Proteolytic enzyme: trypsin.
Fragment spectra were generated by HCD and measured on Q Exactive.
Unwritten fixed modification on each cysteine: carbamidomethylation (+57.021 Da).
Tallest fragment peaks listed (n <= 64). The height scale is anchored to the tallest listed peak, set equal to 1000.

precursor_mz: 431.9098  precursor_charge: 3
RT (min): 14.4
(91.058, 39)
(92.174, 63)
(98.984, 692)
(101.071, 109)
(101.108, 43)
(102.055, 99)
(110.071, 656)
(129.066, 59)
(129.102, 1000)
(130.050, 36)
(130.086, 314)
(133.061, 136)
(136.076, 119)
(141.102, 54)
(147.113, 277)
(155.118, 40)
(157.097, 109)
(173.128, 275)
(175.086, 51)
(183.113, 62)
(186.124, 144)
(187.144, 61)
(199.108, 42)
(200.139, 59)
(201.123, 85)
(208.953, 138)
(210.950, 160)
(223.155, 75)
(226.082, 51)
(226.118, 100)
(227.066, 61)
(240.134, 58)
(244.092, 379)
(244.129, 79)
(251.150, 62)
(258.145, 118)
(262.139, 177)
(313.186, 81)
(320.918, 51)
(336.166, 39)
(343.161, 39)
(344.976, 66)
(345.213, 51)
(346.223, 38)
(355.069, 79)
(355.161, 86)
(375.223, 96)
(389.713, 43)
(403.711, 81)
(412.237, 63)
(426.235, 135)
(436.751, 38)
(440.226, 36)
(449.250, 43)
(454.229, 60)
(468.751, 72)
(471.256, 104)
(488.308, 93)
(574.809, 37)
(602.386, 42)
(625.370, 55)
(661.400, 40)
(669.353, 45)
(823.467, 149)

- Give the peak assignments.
  imm. Q (101.071), a1 (101.108), imm. H (110.071), y1-H2O (129.102), y1-NH3 (130.086), y1 (147.113), b2-H2O (226.118), b2 (244.129), y2 (262.139), y5++ (313.186), int(PTH) (336.166), int(DQV) (343.161), b3-NH3 (355.161), y3 (375.223), b7++ (403.711), y7++ (412.237), precursor-NH3+++ (426.235), int(PTHI) (449.250), b4-NH3 (454.229), b4 (471.256), y4 (488.308), y5 (625.370), b6 (669.353), y7 (823.467)

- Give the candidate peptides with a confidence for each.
  KDQVPTHIIDK
Certainty: high, 99%

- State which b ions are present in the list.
  b2, b4, b6 and b7.

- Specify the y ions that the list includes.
  y1, y2, y3, y4, y5 and y7.

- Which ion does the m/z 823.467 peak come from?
  Ion: y7. m/z: 823.467. Corresponds to the last 7 residues (PTHIIDK), charge 1+.